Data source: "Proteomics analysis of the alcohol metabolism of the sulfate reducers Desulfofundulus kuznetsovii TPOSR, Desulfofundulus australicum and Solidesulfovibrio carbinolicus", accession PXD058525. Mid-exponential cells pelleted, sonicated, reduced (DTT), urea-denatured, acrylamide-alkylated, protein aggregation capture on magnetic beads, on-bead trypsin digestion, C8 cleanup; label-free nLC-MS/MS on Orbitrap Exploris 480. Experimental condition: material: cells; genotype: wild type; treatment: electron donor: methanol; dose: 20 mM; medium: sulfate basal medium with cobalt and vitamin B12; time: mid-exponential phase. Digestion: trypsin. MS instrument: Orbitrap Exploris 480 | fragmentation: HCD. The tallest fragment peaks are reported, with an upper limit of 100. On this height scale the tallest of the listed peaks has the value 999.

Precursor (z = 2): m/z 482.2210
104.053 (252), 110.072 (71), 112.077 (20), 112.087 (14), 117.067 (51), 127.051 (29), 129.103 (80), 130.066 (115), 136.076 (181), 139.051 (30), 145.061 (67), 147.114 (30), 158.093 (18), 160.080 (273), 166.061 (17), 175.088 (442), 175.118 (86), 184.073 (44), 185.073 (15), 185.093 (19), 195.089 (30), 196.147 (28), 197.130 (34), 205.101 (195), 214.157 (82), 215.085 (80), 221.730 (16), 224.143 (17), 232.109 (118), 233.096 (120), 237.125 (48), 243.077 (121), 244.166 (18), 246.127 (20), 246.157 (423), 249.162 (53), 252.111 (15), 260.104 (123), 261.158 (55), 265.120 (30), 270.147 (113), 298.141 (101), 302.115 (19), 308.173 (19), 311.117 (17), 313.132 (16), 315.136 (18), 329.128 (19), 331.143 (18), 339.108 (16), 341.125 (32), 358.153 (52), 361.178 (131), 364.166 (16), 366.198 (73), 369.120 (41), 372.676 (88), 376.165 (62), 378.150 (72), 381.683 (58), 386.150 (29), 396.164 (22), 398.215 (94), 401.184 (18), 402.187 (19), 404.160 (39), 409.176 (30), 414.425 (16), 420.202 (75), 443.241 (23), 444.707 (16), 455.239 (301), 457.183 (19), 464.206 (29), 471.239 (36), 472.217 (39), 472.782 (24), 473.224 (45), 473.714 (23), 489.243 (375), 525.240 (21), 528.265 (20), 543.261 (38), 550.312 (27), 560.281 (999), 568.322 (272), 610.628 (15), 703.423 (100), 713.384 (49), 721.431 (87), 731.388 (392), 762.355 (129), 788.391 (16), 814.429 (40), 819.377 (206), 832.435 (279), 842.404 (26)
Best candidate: GSGW[+15.9949]AQDAR
Assignment confidence: strong
Molecular formula: C39H58N14O15
Precursor mass error: +7.1 ppm
Share of listed intensity explained: 33%
Cleavages seen: 6 of 8
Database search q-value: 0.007
Protein match: NADH-quinone oxidoreductase subunit D (C3Y92_19015, A0A4P6HQX4)
Neutral mass: 962.427 Da
Annotated peaks: 175.118: y1, 246.157: y2, 489.243: y4, 560.281: y5, 762.355: y6, 381.683: y6^2, 819.377: y7, 145.061: b2, 404.160: b4, 158.093: y1-NH3, 472.217: y4-NH3, 372.676: y6-H2O^2, 401.184: y7-H2O^2, 444.707: y8-H2O^2, 127.051: b2-H2O, 184.073: b3-H2O, 386.150: b4-H2O, 457.183: b5-H2O, 117.067: a2, 376.165: a4, 331.143: internal GW[+15.9949]A, 112.087: imm. R-NH3